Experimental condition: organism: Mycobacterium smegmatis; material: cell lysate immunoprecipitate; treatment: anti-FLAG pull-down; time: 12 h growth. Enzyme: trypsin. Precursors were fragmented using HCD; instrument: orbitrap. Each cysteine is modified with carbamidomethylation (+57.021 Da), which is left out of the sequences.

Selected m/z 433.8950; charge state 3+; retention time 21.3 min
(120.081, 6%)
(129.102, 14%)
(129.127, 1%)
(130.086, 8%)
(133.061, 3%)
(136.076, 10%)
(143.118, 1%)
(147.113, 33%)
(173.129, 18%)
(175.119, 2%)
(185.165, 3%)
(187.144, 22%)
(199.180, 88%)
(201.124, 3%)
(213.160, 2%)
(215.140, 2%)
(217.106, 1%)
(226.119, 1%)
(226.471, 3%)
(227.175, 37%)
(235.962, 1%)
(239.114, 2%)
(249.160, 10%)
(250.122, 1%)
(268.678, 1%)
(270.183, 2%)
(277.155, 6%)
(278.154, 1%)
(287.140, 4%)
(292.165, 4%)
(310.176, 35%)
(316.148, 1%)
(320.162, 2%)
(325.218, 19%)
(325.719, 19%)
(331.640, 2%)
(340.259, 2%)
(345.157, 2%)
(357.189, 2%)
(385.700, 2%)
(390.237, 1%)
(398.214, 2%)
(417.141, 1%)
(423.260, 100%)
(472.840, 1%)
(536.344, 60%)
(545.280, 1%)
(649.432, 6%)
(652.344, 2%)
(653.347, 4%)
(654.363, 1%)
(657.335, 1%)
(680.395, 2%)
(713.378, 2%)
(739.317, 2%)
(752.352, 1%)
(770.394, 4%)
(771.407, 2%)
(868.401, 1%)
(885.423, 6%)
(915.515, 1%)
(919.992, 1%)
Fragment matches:
147.113	y1 +K
398.214	y3 +HN
545.280	y4 +F
713.378	y6 +PA
357.189	y6 2+
770.394	y7 +G
385.700	y7 2+
885.423	y8 +D
215.140	b2 +TI
129.102	y1-H2O
130.086	y1-NH3
868.401	y8-NH3
187.144	a2
120.081	immonium F
Best candidate: TITVDGPAFHNK [high]
Mods: none | Precursor error: +1.0 ppm | Bonds covered: 7 of 11 | Precursor neutral mass: 1298.663 Da | Order taken from the database: T1-I2, T3-V4, P7-A8, H10-N11